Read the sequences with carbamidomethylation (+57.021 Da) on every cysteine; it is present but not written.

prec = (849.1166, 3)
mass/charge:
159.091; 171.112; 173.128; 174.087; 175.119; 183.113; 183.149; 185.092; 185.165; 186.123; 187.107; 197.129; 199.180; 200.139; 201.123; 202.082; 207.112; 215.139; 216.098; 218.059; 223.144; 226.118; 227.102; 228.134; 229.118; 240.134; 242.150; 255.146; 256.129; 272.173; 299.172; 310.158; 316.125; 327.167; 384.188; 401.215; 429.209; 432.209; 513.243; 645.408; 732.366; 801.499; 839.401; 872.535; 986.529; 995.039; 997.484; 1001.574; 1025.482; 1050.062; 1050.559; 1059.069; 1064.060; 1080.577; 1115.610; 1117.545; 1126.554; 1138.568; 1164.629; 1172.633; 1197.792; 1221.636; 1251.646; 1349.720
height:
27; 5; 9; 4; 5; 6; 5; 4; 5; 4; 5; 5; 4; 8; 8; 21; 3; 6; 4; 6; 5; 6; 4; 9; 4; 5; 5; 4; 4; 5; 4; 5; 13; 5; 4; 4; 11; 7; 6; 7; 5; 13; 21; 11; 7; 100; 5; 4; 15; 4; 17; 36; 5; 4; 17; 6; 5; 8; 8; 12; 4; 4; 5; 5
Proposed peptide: NSNIQPCLRIANYEAGVLFLPR, very strong, 99%
Mods: only the fixed ones
Theoretical neutral mass: 2544.3271 Da
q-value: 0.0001
Source protein: Tyrosyl-DNA phosphodiesterase 1 (Tdp1, Q9VQM4)
Position in protein: 514-535
Taxon: Drosophila melanogaster
Stretches of unproven order: N1-S2, P6-I10, A11-Y13, G16-V17, L18-L20
Ions assigned:
174.087  a(2)
175.119  y(1)
200.139  internal-NI-CO
202.082  b(2)
226.118  internal-QP
228.134  internal-NI
242.150  internal-IQ
255.146  y(2)-NH3
272.173  y(2)
299.172  internal-IAN
316.125  b(3)
401.215  a(4)
429.209  b(4)
645.408  y(5)
801.499  y(7)
872.535  y(8)
986.529  y(17)-NH3++
995.039  y(17)++
1001.574  y(9)
1050.062  y(18)-H2O++
1050.559  y(18)-NH3++
1059.069  y(18)++
1115.610  y(19)++
1172.633  y(20)++
1349.720  y(12)

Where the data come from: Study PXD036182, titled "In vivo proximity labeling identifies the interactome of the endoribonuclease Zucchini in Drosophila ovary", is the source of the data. The sample is from Drosophila melanogaster. Sample details: material: ovary; genotype: transgenic Zucchini-TurboID; treatment: bait: Zucchini-TurboID; extract: streptavidin-enriched biotinylated peptides. Digestion enzyme: trypsin. Acquired on Orbitrap Eclipse with HCD.